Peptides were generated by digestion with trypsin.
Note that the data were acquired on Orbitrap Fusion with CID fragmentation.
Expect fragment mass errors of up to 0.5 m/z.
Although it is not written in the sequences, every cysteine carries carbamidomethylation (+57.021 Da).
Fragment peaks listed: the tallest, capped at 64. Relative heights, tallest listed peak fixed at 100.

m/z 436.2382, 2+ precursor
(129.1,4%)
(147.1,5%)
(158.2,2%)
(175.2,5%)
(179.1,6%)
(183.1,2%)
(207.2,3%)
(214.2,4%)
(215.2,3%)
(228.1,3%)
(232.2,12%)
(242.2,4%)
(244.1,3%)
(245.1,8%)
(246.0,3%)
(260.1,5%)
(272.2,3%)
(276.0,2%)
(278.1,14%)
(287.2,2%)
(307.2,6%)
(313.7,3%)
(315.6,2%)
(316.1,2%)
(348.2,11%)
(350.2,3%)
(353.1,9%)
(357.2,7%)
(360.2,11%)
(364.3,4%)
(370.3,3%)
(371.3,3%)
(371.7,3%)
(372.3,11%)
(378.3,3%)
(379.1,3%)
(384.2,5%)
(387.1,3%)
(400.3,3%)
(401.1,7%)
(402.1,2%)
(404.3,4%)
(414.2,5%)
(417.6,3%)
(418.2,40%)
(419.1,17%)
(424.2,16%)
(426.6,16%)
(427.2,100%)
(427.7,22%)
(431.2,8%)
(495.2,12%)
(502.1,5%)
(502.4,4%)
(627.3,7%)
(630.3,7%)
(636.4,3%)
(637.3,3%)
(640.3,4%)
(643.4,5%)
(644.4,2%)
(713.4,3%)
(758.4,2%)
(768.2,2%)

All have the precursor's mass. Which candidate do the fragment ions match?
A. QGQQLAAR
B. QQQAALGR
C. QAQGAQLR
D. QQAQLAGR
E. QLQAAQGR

E, that is, QLQAAQGR. Number of matched b and y ions: 5 for A, 5 for B, 4 for C, 5 for D and 11 for E.

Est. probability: 99%
Explained peaks: 427.2: precursor-H2O++, 424.2: b4-NH3+, 232.2: y2+, 495.2: b5-NH3+, 372.3: y7++, 360.2: y3+, 353.1: b3-NH3+, 431.2: y4+, 630.3: y6+, 175.2: y1+, 414.2: y4-NH3+, 242.2: b2+, 640.3: b6+, 370.3: b3+